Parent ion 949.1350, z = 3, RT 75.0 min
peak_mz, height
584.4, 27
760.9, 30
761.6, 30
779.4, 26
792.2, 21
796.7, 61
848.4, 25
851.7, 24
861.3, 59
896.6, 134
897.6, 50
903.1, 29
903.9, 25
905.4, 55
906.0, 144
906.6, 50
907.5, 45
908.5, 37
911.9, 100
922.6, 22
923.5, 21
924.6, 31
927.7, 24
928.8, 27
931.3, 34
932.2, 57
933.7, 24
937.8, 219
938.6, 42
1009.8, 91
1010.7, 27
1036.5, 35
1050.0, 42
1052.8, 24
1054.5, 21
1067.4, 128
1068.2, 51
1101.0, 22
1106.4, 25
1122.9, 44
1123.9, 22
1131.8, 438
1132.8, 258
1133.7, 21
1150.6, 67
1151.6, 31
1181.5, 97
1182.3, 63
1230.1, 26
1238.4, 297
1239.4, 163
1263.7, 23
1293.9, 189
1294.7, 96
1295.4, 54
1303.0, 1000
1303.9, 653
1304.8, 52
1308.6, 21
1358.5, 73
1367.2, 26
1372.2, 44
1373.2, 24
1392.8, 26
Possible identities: {"IQENVEDILAEAKEINEQEDLSTSK": "confident, 99%"}
Molecular formula: C119H197N31O49
Monoisotopic mass: 2844.3876 Da
Mass error: -1.6 ppm
Backbone bonds with an ion: 12 of 24
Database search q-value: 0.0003
Observed mass: 2844.383 Da
Order taken from the database: A10-A12, K13-E14, N16-Q18, E19-K25
Fragment annotation:
584.4 → b5
760.9 → y13^2
779.4 → y7
896.6 → y16^2 or b16-18^2
911.9 → y24^3
1009.8 → y18^2
1054.5 → b9
1067.4 → y19^2
1131.8 → y20^2
1150.6 → y10
1151.6 → y10+i
1181.5 → y21^2
1238.4 → y22^2
1263.7 → y11
1293.9 → y23-18^2 or y23-17^2
1303.0 → y23^2

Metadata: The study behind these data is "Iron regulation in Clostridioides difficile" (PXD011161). The analysed material came from Clostridioides difficile 050-P50-2011. The proteins were cleaved with trypsin. MS/MS on LTQ Orbitrap Elite, fragmentation by CID. Fragment m/z values are accurate only to about 0.5.